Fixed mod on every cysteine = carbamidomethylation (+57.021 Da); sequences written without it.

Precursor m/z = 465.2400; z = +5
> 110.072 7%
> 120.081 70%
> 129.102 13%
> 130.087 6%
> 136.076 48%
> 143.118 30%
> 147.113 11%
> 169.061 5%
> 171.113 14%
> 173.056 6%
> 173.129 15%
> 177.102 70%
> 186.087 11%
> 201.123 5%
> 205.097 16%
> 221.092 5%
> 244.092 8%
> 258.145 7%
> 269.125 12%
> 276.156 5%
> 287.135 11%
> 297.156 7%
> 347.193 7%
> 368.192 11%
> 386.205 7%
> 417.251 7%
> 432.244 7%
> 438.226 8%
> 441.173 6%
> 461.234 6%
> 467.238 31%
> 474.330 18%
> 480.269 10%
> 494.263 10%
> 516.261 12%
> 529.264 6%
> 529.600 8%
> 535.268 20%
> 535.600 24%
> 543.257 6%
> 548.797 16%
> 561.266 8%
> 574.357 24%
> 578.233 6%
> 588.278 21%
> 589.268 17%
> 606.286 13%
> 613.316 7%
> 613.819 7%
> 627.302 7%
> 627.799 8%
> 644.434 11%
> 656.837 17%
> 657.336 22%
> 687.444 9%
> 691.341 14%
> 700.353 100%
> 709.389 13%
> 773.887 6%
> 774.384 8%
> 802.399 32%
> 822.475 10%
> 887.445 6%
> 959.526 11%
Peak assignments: 110.07 (imm(H)), 120.08 (imm(F)), 129.10 (y(1)-H2O), 130.09 (y(1)-NH3), 136.08 (imm(Y)), 143.12 (internal GL-CO), 147.11 (y(1)), 169.06 (b(2)-NH3), 171.11 (internal GL), 173.13 (internal TV-CO), 177.10 (internal GF-CO), 186.09 (b(2)), 201.12 (internal TV), 205.10 (internal GF), 221.09 (internal YG), 258.15 (y(2)-H2O), 269.13 (b(3)-H2O), 276.16 (y(2)), 287.14 (b(3)), 347.19 (y(3)), 368.19 (b(4)-H2O), 386.21 (b(4)), 438.23 (y(11)(3+)), 441.17 (internal SSEH), 467.24 (y(12)(3+)), 480.27 (y(8)(2+)), 494.26 (y(4)), 516.26 (y(13)(3+)), 535.27 (y(14)(3+)), 535.60 (y(14)(3+)+i), 548.80 (y(9)(2+)), 588.28 (b(6)-H2O), 589.27 (b(6)-NH3), 606.29 (b(6)), 613.32 (y(10)(2+)), 613.82 (y(10)(2+)+i), 656.84 (y(11)(2+)), 657.34 (y(11)(2+)+i), 691.34 (y(12)-H2O(2+)), 700.35 (y(12)(2+)), 709.39 (y(6)), 773.89 (y(13)(2+)), 774.38 (y(13)(2+)+i), 802.40 (y(14)(2+)), 822.48 (y(7)), 887.45 (y(16)(2+)), 959.53 (y(8))
Plausible peptides: {"ANTVYGLGFSSEHHLSKFAEK": "probable"}
Molecular formula: C105H156N28O32
Calculated monoisotopic mass: 2321.1440 Da
Precursor mass error: +8.4 ppm
Explained intensity: 84%
Backbone bonds with an ion: 18 of 20
Protein's organism: Homo sapiens
Neutral mass: 2321.164 Da
Residues whose order the peaks leave open: A1-N2, S16-K17

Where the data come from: Species sampled: Homo sapiens. The proteins were cleaved with trypsin. Fragmentation used: HCD.